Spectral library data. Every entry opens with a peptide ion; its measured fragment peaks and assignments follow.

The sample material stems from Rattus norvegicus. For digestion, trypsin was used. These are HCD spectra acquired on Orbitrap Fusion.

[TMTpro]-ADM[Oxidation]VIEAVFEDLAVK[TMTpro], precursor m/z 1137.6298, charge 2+
173.497	153	?
173.502	152	?
230.170	297	?
232.177	41	?
233.180	85	?
300.155	38	internal EAV
305.214	238	intact tag
348.257	91	a1
362.137	31	internal DM[Oxidation]V
376.252	250	b1
388.288	57	?
392.146	91	internal FED
425.737	140	?
429.198	58	internal EDLA
450.316	31	?
451.320	999	y1
458.260	36	?
463.283	93	a2
490.258	119	?
490.275	31	?
491.278	638	b2
493.778	91	?
525.777	85	?
543.312	54	?
550.389	454	y2
574.315	208	b3-64
575.312	50	?
619.373	135	?
621.425	348	y3
638.313	227	b3
645.389	101	?
672.380	39	?
673.383	339	b4-64
709.387	141	a4
734.509	337	y4
737.382	300	b4
786.468	258	b5-64
804.374	31	?
822.474	37	a5
849.536	140	y5
850.466	169	b5
915.510	227	b6-64
978.578	85	y6
979.508	175	b6
986.547	310	b7-64
1050.545	170	b7
1057.621	38	?
1085.615	219	b8-64
1096.627	34	?
1105.631	348	parent-64(2+)
1125.645	183	y7
1149.614	144	b8
1224.714	88	y8
1232.683	58	b9-64
1295.753	39	y9
1296.682	48	b9
1361.722	56	b10-64
1424.792	98	y10
1476.753	70	b11-64
1492.813	35	?
1537.876	35	y11
1538.879	37	y11+i
1540.748	60	b11
1589.836	38	b12-64
Confidence: 99%

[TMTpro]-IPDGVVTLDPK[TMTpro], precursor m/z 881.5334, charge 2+
173.499	38	?
213.087	16	internal PD
230.170	83	?
232.177	16	?
233.180	35	?
240.098	11	?
248.194	22	?
270.108	32	internal PDG
272.124	10	internal DGV
304.211	11	?
304.230	35	?
305.214	270	intact tag
319.210	17	?
323.171	13	?
341.182	53	?
351.166	11	?
369.177	79	internal PDGV
376.251	12	?
387.237	16	?
388.288	42	?
390.303	340	a1
392.247	13	?
417.295	19	?
418.298	669	b1
440.251	16	?
451.320	99	y1
468.245	38	internal PDGVV
493.294	42	?
547.370	35	?
548.372	999	y2
551.282	17	?
569.293	16	internal PDGVVT
630.378	85	b3
663.400	83	y3
664.367	11	?
682.375	12	?
687.400	38	b4
758.473	23	y4-18
776.410	13	?
776.483	20	y4
779.393	11	?
786.468	56	b5
797.403	50	?
877.531	51	y5
885.536	38	b6
905.453	17	?
968.573	13	b7-18
976.599	24	y6
986.585	15	b7
1081.657	10	b8-18
1099.670	11	b8
1132.689	22	y8
1214.694	64	b9
1344.768	48	y10
Confidence: 99%

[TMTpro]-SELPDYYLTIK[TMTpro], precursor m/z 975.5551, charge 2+
120.081	59	?
136.076	255	immonium Y
173.501	206	?
175.119	153	?
179.170	61	?
213.087	85	internal PD
230.170	434	?
232.177	64	?
233.180	177	?
248.193	65	?
305.214	352	intact tag
348.256	68	?
362.236	49	?
364.251	45	a1
376.150	86	internal PDY
388.287	120	?
392.246	263	b1
418.298	74	?
420.241	197	?
434.256	53	?
451.319	999	y1
493.294	144	a2
503.278	77	b2-18
505.294	49	?
511.218	46	?
521.288	803	b2
533.324	55	?
539.213	79	internal PDYY
564.403	318	y2
567.309	50	?
575.346	57	?
598.387	68	?
606.377	254	a3
616.362	46	b3-18
624.303	45	?
628.340	50	?
634.372	676	b3
653.301	46	?
665.451	415	y3
696.388	64	?
726.448	63	?
733.405	143	?
735.333	69	?
778.535	178	y4
846.452	247	b5
903.510	135	?
911.477	45	?
941.600	66	y5
942.601	68	y5+i
982.522	61	?
1009.514	147	b6
1104.662	51	y6
1105.665	62	y6+i
1145.587	64	?
1172.574	113	b7
1173.580	140	b7+i
1281.607	80	?
1285.660	70	b8
1316.740	91	y8
1317.743	134	y8+i
1369.701	100	?
1790.969	69	?
1794.978	51	?
1795.990	63	?
Confidence: 99%

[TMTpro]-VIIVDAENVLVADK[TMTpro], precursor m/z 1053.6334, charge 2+
120.081	23	?
173.149	24	?
173.499	90	?
175.119	39	?
179.169	34	?
230.170	214	?
232.177	38	?
233.180	98	?
248.194	30	?
304.230	28	?
305.214	366	intact tag
315.130	28	internal AEN
376.288	338	a1
385.135	60	?
388.288	113	?
403.145	38	?
403.280	42	?
404.282	999	b1
414.198	34	internal AENV
418.298	44	?
422.776	60	?
430.156	27	internal DAEN
450.317	29	?
451.319	689	y1
458.295	45	?
489.371	68	a2
508.341	84	?
512.198	28	?
516.363	23	?
517.366	743	b2
522.816	24	?
529.225	65	?
555.204	26	?
566.346	265	y2
602.455	65	a3
621.425	49	?
629.371	50	?
630.450	579	b3
637.383	462	y3
642.307	33	?
701.524	28	a4
729.519	260	b4
736.452	225	y4
741.378	56	?
755.394	30	?
844.545	351	b5
849.535	179	y5
854.461	43	?
915.583	119	b6
944.645	43	?
948.604	58	y6
1016.630	25	a7
1044.625	168	b7
1062.648	65	y7
1130.672	26	a8
1158.667	186	b8
1191.688	38	y8
1229.740	29	a9
1257.736	169	b9
1262.726	65	y9
1370.819	92	b10
1377.753	57	y10
1469.890	24	b11
1476.821	30	y11
Confidence: 99%